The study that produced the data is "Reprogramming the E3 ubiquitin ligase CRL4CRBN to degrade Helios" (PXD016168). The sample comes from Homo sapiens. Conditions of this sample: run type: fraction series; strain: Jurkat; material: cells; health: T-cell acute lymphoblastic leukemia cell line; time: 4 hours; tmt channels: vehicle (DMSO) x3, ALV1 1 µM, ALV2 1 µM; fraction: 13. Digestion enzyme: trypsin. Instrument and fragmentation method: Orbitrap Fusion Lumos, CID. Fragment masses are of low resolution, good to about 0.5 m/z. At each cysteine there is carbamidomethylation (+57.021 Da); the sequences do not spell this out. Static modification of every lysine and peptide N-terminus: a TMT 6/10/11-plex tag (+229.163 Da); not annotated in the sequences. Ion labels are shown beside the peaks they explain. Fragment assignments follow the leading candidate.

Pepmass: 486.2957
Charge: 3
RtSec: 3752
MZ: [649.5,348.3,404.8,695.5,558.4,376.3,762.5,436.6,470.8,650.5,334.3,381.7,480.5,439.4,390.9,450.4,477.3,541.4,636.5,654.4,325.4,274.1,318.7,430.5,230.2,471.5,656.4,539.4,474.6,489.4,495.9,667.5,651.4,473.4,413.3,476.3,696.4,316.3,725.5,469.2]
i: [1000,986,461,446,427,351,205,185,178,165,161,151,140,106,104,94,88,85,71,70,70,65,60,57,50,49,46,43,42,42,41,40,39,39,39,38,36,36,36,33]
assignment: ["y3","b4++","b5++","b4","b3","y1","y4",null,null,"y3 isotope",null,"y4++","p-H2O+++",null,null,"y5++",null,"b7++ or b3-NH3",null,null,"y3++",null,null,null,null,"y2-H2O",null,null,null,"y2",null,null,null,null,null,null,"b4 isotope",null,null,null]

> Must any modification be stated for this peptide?
No, there is none to report.

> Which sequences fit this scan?
VTQHLCLK (prob. 99%)

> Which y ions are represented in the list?
y1, y2, y3, y4 and y5.

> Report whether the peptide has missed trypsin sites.
No site was missed.